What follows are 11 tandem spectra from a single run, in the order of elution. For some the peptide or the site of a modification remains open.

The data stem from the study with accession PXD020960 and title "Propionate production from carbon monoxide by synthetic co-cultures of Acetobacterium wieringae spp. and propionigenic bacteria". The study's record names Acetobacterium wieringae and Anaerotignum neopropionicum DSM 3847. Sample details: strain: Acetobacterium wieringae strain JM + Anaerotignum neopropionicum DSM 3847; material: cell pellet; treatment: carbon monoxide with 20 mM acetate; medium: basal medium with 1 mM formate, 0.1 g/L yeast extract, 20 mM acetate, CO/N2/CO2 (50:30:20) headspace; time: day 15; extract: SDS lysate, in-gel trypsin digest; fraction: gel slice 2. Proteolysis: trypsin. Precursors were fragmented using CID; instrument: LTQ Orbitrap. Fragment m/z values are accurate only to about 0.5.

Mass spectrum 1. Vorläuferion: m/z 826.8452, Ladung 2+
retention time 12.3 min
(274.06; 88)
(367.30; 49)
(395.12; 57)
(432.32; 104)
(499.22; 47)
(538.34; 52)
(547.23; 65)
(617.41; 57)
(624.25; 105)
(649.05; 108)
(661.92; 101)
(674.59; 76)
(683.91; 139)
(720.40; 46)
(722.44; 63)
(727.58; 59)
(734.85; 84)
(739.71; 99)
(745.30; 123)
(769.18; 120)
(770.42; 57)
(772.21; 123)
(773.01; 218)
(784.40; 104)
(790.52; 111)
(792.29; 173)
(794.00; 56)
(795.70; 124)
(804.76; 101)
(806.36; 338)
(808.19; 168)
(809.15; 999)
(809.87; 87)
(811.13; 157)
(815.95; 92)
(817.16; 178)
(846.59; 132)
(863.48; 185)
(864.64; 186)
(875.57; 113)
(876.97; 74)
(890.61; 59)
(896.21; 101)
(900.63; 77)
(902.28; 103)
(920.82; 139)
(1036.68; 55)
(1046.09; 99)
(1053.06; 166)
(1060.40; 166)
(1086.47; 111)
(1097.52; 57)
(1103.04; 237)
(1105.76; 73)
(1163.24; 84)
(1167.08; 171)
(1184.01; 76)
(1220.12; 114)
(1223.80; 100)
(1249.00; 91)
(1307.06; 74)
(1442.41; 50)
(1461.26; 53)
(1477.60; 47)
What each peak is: none
Match: unknown

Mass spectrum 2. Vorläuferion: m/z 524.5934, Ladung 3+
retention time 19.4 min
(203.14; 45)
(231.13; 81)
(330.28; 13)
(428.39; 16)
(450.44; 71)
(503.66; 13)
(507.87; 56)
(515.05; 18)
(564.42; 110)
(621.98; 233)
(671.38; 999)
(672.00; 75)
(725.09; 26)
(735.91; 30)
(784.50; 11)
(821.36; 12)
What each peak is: none
Match: unassigned

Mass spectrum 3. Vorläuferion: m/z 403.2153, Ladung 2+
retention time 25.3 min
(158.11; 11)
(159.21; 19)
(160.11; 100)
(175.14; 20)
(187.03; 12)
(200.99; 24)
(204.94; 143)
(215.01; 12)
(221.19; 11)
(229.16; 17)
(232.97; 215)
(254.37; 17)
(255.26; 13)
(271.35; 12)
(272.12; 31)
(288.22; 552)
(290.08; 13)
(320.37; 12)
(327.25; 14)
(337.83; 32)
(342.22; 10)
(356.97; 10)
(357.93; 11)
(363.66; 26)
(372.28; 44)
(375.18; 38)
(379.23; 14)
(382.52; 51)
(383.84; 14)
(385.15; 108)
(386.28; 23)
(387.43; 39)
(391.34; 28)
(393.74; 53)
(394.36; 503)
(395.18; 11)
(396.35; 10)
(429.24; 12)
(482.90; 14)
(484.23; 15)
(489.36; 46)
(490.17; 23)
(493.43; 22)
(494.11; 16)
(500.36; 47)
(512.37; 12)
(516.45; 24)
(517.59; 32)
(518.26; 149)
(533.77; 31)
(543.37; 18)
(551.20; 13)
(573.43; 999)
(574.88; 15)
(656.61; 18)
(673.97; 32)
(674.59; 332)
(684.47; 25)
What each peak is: 175.14 (y1) | 204.94 (a2) | 232.97 (b2) | 272.12 (b3-H2O) | 288.22 (y2) | 337.83 (y6^2+) | 375.18 (a4) | 385.15 (b4-H2O or y3-H2O) | 394.36 (precursor-H2O^2+) | 500.36 (b5-H2O) | 516.45 (y4) | 518.26 (b5) | 573.43 (y5) | 674.59 (y6)
Match: MTGLDLR (probable, 85%); or something unlisted (unlikely, 15%)

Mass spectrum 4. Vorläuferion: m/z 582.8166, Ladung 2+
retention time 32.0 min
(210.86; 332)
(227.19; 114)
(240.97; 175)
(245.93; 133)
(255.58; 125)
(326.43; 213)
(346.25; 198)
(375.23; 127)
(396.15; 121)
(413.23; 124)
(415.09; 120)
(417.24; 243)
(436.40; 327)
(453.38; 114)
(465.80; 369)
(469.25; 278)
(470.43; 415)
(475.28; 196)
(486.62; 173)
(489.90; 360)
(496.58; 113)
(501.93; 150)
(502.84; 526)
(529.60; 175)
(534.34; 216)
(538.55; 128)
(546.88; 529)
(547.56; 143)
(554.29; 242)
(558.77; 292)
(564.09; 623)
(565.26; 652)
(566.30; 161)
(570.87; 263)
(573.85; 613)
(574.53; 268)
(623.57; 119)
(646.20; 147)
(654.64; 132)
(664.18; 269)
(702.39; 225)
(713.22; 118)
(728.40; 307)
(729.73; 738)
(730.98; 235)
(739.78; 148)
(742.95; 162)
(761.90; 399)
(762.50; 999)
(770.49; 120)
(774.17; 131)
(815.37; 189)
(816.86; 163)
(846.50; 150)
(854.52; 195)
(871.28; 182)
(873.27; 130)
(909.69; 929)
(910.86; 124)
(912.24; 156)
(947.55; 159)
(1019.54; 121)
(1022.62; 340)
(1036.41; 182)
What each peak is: 346.25 (y4) | 375.23 (a4) | 475.28 (y5) | 547.56 (y11^2+) | 573.85 (precursor-H2O^2+) | 762.50 (y8) | 909.69 (y9) | 910.86 (y9 iso1) | 947.55 (b10) | 1022.62 (y10)
Match: AALFSSIEAGAK (likely, 75%); or something unlisted (unlikely, 25%)

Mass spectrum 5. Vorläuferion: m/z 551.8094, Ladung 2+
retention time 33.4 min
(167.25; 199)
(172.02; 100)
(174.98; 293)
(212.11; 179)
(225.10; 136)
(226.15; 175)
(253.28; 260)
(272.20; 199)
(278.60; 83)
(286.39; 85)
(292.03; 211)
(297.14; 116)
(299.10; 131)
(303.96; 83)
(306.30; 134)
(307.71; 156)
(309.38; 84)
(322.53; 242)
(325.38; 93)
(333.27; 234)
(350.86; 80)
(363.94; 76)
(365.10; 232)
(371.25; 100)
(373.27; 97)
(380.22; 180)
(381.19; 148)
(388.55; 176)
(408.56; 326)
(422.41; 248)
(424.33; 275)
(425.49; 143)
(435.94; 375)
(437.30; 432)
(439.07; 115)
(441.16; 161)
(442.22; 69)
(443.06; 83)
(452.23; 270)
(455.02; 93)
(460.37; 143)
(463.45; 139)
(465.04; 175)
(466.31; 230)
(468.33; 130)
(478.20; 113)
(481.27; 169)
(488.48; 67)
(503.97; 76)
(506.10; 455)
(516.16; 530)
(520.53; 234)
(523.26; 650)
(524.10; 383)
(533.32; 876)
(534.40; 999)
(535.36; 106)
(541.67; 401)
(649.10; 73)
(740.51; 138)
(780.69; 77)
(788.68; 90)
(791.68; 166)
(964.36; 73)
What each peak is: none
Match: no peptide assigned

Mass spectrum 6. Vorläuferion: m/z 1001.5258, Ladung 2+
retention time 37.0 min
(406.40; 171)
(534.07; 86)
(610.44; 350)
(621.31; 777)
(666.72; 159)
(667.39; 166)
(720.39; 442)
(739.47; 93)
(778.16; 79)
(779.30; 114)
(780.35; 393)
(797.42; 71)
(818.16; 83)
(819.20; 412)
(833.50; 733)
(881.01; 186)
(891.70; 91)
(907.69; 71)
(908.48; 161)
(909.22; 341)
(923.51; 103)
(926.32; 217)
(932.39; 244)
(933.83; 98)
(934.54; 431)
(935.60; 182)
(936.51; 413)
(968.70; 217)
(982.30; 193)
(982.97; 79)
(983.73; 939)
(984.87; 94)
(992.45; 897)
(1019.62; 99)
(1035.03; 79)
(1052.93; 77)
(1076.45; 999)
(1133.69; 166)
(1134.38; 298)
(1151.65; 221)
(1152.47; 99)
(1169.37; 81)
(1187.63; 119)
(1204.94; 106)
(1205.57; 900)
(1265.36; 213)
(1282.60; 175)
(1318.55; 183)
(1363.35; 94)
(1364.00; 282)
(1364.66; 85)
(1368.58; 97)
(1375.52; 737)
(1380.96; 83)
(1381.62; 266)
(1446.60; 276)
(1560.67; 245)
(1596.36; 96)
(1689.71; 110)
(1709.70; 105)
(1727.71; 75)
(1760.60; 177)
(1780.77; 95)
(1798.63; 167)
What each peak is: 534.07 (y5) | 621.31 (y6) | 667.39 (b7-NH3) | 720.39 (y7) | 779.30 (b8-H2O) | 780.35 (b8-NH3) | 797.42 (b8) | 833.50 (y8) | 881.01 (y18^2+) | 908.48 (b9-H2O) | 909.22 (b9-NH3) | 926.32 (b9) | 932.39 (y9) | 992.45 (precursor-H2O^2+) | 1019.62 (y10) | 1076.45 (y11) | 1169.37 (b12) | 1205.57 (y12) | 1282.60 (b13) | 1318.55 (y13) | 1364.66 (b14-NH3) | 1375.52 (y14) | 1381.62 (b14) | 1446.60 (y15) | 1560.67 (y16) | 1689.71 (y17) | 1709.70 (b17-H2O) | 1727.71 (b17) | 1760.60 (y18) | 1780.77 (b18-H2O) | 1798.63 (b18)
Match: QIAENAGLEGSVIVSQMAGK (confident, 99%)

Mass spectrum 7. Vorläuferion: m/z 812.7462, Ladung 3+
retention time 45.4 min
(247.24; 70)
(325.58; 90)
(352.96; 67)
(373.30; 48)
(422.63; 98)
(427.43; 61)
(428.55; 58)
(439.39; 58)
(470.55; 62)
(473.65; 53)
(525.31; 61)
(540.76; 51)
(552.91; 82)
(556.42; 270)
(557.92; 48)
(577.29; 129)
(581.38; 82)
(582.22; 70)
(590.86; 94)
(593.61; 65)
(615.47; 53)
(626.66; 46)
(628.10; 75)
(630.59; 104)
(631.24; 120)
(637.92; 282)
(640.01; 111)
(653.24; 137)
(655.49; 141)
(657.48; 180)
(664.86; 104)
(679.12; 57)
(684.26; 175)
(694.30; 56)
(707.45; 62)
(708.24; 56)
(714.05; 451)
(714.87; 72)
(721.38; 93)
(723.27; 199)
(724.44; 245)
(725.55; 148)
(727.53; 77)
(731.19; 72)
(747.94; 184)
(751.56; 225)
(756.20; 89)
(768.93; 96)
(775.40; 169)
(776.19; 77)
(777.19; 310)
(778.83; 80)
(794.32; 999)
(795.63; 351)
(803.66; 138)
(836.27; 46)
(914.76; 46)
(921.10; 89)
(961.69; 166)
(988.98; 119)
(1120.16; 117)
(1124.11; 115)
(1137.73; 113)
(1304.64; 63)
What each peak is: none
Match: unidentified

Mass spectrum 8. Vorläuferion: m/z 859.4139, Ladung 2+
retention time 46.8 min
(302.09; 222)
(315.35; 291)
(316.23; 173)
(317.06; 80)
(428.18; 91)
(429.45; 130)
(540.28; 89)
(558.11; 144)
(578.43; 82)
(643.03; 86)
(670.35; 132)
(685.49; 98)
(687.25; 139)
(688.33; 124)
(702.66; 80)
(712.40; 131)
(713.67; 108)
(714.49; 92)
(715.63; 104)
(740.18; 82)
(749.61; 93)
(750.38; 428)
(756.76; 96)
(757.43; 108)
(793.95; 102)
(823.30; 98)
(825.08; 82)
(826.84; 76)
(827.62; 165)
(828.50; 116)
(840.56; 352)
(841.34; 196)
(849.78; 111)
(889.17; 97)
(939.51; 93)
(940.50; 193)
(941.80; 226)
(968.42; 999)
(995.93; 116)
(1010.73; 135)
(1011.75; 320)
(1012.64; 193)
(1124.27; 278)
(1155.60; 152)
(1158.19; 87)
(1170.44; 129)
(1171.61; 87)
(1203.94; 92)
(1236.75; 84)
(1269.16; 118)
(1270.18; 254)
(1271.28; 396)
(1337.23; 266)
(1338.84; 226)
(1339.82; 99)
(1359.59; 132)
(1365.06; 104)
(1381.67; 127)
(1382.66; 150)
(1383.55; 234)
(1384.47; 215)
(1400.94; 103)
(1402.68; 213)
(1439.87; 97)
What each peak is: 578.43 (y5) | 702.66 (y14-H2O^2+) | 750.38 (y7) | 968.42 (b10) | 1271.28 (b13)
Match: (-17.03)-QQGGMGGNRVTAMGKSR (unlikely, 30%); or something unlisted (likely, 70%)

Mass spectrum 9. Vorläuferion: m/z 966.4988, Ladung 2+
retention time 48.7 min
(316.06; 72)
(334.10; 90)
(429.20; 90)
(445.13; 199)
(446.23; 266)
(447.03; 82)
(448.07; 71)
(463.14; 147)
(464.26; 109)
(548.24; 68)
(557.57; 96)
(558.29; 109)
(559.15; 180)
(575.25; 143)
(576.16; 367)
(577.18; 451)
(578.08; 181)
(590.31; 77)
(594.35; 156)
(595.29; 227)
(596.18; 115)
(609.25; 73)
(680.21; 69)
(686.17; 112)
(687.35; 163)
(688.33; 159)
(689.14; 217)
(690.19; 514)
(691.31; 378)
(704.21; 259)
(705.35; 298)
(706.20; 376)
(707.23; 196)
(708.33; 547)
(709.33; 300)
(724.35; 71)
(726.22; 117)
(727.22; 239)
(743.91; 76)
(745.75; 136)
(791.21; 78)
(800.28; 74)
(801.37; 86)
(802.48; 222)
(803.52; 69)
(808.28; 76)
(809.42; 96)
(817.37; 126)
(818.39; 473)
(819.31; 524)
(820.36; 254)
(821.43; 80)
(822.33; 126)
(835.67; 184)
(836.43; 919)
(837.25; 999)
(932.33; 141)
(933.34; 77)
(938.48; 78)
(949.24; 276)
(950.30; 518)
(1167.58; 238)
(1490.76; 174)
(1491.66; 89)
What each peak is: none
Match: unidentified

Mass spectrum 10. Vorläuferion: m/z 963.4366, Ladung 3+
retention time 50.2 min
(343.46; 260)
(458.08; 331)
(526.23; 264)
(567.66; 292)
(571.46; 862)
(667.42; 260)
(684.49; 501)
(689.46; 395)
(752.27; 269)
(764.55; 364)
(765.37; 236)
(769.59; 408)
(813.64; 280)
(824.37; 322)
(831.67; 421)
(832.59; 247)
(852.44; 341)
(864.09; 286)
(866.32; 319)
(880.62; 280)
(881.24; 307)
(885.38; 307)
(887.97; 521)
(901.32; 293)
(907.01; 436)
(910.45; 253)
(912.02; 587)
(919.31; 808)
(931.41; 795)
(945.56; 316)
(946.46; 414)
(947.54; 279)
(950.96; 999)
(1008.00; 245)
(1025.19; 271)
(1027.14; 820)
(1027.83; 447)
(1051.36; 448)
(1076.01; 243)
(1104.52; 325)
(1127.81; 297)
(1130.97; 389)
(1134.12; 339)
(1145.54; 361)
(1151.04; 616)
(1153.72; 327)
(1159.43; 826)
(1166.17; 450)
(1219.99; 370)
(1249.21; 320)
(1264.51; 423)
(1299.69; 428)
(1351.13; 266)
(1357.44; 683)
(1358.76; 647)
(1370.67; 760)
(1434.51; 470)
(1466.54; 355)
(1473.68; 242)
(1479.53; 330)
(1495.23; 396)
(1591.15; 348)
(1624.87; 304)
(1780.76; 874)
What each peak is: 526.23 (b9^2+) | 571.46 (y4) | 667.42 (y5-NH3) | 684.49 (y5) | 813.64 (y6-H2O or b14-H2O^2+) | 831.67 (y6) | 832.59 (y6 iso1) | 910.45 (y15-H2O^2+) | 1051.36 (b9) | 1127.81 (y9-H2O) | 1145.54 (y9) | 1159.43 (b20^2+) | 1264.51 (b22^2+)
Match: DSDNPEYETYLSDDVLNSM(+15.99)IPIWR (possible, 60%); or something unlisted (possible, 40%)

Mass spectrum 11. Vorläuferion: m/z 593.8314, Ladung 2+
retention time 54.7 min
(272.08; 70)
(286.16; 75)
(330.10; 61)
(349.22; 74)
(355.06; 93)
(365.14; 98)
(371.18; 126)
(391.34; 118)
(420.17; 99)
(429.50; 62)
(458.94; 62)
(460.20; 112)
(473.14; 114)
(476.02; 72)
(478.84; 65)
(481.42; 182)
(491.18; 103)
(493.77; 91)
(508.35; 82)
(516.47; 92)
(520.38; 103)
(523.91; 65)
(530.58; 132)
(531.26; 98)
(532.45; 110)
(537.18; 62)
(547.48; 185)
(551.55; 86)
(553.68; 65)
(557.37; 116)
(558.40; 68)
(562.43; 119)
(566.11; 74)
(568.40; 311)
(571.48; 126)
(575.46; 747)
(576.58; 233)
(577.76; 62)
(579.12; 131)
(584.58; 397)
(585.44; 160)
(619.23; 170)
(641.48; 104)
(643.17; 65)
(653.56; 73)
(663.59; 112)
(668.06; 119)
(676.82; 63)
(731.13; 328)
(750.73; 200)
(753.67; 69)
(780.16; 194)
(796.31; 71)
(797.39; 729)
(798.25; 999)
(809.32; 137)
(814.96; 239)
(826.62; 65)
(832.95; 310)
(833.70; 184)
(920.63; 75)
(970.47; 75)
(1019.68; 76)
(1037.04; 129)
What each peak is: none
Match: no peptide assigned